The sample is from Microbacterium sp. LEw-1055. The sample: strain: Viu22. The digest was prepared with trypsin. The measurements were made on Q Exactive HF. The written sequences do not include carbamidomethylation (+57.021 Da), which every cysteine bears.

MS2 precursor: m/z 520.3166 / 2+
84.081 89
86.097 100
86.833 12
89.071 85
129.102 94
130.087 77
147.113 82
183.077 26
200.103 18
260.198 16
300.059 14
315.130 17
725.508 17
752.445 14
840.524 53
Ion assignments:
147.113: y1 +K
260.198: y2 +I
725.508: y6
840.524: y7 +D
200.103: b2 +AQ
315.130: b3 +D
129.102: y1-H2O
130.087: y1-NH3
183.077: b2-NH3
84.081: immonium K-NH3
86.097: immonium L/I
Putative peptide: AQDVRPIIK (0.99)
Modifications: none
Theoretical neutral mass: 1038.6186 Da
Precursor error: +0.1 ppm
Share of listed intensity explained: 83%
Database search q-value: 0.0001
Measured neutral mass: 1038.619 Da
Order taken from the database: A1-Q2, V4-I7